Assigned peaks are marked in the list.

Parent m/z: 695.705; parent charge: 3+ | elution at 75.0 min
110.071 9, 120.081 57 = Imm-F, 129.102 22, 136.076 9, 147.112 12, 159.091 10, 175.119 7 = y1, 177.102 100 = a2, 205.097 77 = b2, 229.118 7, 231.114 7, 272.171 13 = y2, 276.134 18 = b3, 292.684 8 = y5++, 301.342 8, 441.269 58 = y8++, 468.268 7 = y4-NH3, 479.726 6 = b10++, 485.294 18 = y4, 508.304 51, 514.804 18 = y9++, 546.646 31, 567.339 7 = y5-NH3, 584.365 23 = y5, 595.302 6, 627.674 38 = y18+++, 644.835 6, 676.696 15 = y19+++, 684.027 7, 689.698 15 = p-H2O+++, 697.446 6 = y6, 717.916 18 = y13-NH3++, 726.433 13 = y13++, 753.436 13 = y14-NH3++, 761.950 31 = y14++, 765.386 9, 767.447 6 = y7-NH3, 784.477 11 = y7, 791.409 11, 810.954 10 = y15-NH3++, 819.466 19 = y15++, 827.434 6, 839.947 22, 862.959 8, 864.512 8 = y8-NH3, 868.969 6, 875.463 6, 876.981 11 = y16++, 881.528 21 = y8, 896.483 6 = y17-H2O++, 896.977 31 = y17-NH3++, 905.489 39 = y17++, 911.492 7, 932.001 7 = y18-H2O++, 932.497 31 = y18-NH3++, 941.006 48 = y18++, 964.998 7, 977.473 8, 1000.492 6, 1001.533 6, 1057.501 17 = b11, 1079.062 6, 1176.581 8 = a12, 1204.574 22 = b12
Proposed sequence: GFAGDDAPRAVFPSIVGRPR
Chance of being right: 99%
Alternative assignments: -
Formula: C93H145N29O26; Calculated mass: 2084.0916 Da; Share of listed intensity explained: 75%; Cleavages seen: 16 of 19; Cleavage: one end was not made by the enzyme; Order taken from the database: P8-A10, G17-R18

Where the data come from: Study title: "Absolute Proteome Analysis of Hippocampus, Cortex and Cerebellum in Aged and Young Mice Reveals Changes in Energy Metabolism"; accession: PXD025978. The sample comes from Mus musculus. Proteins were digested with trypsin. Acquisition details: instrument Q Exactive HF, fragmentation HCD.